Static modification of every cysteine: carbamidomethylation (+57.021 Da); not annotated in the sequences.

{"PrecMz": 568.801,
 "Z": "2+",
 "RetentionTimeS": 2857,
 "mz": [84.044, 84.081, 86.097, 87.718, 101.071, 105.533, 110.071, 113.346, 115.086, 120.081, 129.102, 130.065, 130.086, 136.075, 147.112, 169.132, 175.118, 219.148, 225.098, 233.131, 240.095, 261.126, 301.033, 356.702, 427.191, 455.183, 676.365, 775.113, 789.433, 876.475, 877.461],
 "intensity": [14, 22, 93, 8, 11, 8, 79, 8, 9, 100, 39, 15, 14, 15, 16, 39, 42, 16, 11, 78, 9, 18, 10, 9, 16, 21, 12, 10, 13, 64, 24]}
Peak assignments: 175.118 [y1], 676.365 [y6], 789.433 [y7], 876.475 [y8], 261.126 [b2], 233.131 [a2], 84.044 [imm. E-H2O], 86.097 [imm. L/I]
Candidate peptides: {"M[Oxidation]ISLSETLAR": "90%"}
Modified residues: oxidation on M1
Elemental formula: C47H85N13O17S
Theoretical neutral mass: 1135.5907 Da
Bonds covered: 4 of 9
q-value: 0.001
Species: Nitrospira moscoviensis

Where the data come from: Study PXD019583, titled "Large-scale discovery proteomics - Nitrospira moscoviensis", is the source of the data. The sample comes from Nitrospira moscoviensis. Sample details: run type: fraction series; strain: M-1; genome: NZ_CP011801.1; material: cells; medium: NOB mineral salts medium with nitrite; setting: membrane bioreactor, steady state; extract: soluble protein fraction, high pH reversed-phase fractionated; fraction: high pH fraction 6. The proteins were cleaved with trypsin. MS/MS acquired on Q Exactive.